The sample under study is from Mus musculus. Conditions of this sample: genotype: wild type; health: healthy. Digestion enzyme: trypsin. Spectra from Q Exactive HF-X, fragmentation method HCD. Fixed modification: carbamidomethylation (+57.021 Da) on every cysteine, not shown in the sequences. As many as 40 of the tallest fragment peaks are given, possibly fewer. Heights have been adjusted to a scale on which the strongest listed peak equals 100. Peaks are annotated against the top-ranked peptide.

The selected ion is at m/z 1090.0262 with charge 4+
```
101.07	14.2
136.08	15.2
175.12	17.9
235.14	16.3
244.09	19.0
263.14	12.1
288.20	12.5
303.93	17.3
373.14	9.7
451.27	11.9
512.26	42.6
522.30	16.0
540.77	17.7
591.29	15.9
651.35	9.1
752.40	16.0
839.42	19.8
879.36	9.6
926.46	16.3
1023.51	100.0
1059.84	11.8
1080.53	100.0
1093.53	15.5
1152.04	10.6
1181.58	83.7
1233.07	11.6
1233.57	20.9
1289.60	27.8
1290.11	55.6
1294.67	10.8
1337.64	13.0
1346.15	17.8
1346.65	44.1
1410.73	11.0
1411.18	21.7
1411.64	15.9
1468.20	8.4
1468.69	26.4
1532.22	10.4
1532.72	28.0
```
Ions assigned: 175.12 is y1 +R; 288.20 is y2 +I; 451.27 is y3 +Y; 522.30 is y4 +A; 651.35 is y5 +E; 752.40 is y6 +T; 839.42 is y7 +S; 926.46 is y8 +S; 1023.51 is y9 +P; 512.26 is y9 2+; 1080.53 is y10 +G; 540.77 is y10 2+; 1181.58 is y11 +T; 591.29 is y11 2+; 1294.67 is y12 +L; 263.14 is b2 +VY; 879.36 is b7; 1233.07 is b21 2+; 1289.60 is b22 2+ +L; 1346.15 is b23 2+ +L; 1532.22 is b26 2+ +EDQ; 1337.64 is b23-NH3 2+; 235.14 is a2; 244.09 is internal QD; 373.14 is internal EDQ; 101.07 is imm(Q); 136.08 is imm(Y); 1233.57 is b21 2+ 13C; 1290.11 is b22 2+ 13C; 1346.65 is b23 2+ 13C; 1532.72 is b26 2+ 13C
Top hit: VYQDMNQPLSHYLVSSSHNTYLLEDQLTGPSSTEAYIR - 90%
PTMs: none
Formula: C191H290N50O65S
Theoretical neutral mass: 4356.0645 Da
Precursor error: +2.6 ppm
Share of listed intensity explained: 85%
Bonds covered: 17 of 37